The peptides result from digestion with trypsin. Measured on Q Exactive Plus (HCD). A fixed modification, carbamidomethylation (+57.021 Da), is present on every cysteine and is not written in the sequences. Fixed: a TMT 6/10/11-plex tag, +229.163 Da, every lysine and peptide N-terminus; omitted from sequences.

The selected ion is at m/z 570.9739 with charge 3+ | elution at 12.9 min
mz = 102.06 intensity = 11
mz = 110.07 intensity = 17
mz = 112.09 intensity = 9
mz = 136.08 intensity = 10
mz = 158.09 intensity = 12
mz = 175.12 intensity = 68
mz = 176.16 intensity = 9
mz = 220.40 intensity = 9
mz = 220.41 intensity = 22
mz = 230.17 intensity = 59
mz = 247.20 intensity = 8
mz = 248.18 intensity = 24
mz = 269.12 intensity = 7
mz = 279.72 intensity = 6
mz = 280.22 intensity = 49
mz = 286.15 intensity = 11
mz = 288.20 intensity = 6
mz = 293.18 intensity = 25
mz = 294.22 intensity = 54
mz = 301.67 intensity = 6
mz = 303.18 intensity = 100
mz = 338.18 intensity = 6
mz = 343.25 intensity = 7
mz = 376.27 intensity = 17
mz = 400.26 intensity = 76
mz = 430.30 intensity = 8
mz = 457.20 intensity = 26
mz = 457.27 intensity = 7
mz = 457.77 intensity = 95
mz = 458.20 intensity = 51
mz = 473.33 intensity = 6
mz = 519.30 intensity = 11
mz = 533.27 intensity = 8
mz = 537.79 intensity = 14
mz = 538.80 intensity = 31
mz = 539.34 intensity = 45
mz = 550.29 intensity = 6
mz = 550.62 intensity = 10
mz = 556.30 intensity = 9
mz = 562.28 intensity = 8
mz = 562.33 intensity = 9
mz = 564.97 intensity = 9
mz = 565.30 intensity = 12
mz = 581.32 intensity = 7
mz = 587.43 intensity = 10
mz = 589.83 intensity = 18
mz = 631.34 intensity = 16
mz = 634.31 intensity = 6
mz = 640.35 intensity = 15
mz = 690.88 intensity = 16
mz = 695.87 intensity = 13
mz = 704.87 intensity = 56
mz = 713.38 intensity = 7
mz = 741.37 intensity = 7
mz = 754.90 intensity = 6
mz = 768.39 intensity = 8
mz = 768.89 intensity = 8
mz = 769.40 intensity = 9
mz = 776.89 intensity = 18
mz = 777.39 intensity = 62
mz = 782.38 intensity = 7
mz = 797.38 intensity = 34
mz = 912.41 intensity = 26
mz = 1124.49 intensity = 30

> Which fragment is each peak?
E immonium at 102.06; R-NH3 immonium at 112.09; Y immonium at 136.08; y1-NH3 at 158.09; y1 at 175.12; intact tag at 230.17; y2-NH3 at 286.15; b1^2+ at 294.22; y2 at 303.18; b3^2+ at 400.26; b4^2+ at 457.77; y4 at 533.27; parent-H2O^3+ at 564.97; parent-NH3^3+ at 565.30; b1 at 587.43; b6^2+ at 589.83; b7-H2O^2+ at 631.34; y5 at 634.31; b7^2+ at 640.35; b8-H2O^2+ at 695.87; b8^2+ at 704.87; b9^2+ at 768.89; b9^2+ 13C at 769.40; y6 at 797.38; y7 at 912.41; y9 at 1124.49

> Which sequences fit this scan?
KPDDYTTEQR
Certainty: confident

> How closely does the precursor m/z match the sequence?
With a calculated m/z of 570.9736, the error comes to +0.5 ppm.

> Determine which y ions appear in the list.
y1, y2, y4, y5, y6, y7 and y9.